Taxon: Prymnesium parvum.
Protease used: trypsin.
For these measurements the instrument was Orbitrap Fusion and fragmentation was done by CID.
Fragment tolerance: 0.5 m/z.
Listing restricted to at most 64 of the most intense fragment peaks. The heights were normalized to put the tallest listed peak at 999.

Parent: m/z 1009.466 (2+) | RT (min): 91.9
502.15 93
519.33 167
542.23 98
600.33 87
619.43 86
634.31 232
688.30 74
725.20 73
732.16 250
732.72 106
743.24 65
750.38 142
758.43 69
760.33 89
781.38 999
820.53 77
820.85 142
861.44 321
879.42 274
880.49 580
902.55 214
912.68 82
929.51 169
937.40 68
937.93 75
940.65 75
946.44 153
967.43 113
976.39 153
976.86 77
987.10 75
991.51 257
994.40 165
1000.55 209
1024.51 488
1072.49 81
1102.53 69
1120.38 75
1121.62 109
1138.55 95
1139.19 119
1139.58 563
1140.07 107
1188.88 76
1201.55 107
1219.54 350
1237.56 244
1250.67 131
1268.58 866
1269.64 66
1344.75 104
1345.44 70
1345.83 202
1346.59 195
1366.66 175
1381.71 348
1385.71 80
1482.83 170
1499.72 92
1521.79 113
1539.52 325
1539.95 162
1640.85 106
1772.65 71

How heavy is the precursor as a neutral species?
In daltons, 2016.917, from (m/z − 1.00728) × 2.

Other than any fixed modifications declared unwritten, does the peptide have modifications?
Nope.

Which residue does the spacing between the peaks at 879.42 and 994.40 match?
Between the peaks lies a gap of 114.98, matching aspartate (D), for which the residue mass is 115.03.

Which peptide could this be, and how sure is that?
VDYTGTLEDGSVFDSSVAR
Assignment confidence: 99%

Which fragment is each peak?
519.33 y5; 634.31 y6; 750.38 b7; 781.38 y7; 820.85 y16++; 861.44 b8-H2O; 879.42 b8; 880.49 y8; 902.55 y17++; 967.43 y9; 976.39 b9-H2O; 994.40 b9; 1000.55 prec-H2O++; 1024.51 y10; 1120.38 b11-H2O; 1121.62 y11-H2O; 1138.55 b11; 1139.58 y11; 1219.54 b12-H2O; 1237.56 b12; 1250.67 y12-H2O; 1268.58 y12; 1269.64 y12 M+1; 1366.66 b13-H2O; 1381.71 y13; 1482.83 y14; 1499.72 b14; 1521.79 y15-H2O; 1640.85 y16; 1772.65 b17

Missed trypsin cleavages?
None were missed.

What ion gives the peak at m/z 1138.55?
At m/z 1138.55: b11, corresponding to the first 11 residues (VDYTGTLEDGS), charge 1+.

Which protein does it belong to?
peptidylprolyl isomerase (AB1Y20_018642, A0AB34JSE2), residues 79 to 97.